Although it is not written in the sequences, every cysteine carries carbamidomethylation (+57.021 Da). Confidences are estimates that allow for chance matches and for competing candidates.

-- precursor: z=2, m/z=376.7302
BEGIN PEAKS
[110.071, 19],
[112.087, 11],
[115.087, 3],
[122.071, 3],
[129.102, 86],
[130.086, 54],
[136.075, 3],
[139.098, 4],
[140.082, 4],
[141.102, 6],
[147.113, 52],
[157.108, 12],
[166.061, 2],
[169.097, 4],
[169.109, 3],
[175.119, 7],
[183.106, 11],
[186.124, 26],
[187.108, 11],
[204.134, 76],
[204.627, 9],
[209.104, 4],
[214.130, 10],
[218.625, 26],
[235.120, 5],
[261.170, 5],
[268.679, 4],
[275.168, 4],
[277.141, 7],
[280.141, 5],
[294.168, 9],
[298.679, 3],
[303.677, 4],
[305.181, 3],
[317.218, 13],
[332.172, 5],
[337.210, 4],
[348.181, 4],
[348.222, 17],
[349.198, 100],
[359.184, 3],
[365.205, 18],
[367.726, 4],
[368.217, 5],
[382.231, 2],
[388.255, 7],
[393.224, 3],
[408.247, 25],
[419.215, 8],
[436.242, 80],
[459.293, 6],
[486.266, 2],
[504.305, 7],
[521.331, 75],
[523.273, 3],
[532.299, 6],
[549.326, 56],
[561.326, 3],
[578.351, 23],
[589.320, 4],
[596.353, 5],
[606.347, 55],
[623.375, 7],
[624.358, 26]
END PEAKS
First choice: RHAAIGK
Confidence: about even
Runners-up: RHAALGK, about even
Neutral mass: 751.446 Da
Fragment annotation (first sequence):
110.071: Imm-H
112.087: Imm-R-NH3
129.102: y1-H2O
130.086: y1-NH3
147.113: y1
186.124: y2-H2O
187.108: y2-NH3
204.134: y2
209.104: int(HA)
218.625: b4^2+
275.168: b5^2+
277.141: b2-NH3
280.141: int(HAA)
294.168: b2
298.679: y6^2+
303.677: b6^2+
317.218: y3
337.210: a3
348.181: b3-NH3
365.205: b3
367.726: parent-H2O^2+
368.217: parent-NH3^2+
388.255: y4
393.224: int(HAAI)
408.247: a4
419.215: b4-NH3
436.242: b4
459.293: y5
521.331: a5
532.299: b5-NH3
549.326: b5
578.351: a6
589.320: b6-NH3
596.353: y6
606.347: b6

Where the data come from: Digested with trypsin. MS instrument: Orbitrap Exploris 480 | fragmentation: HCD.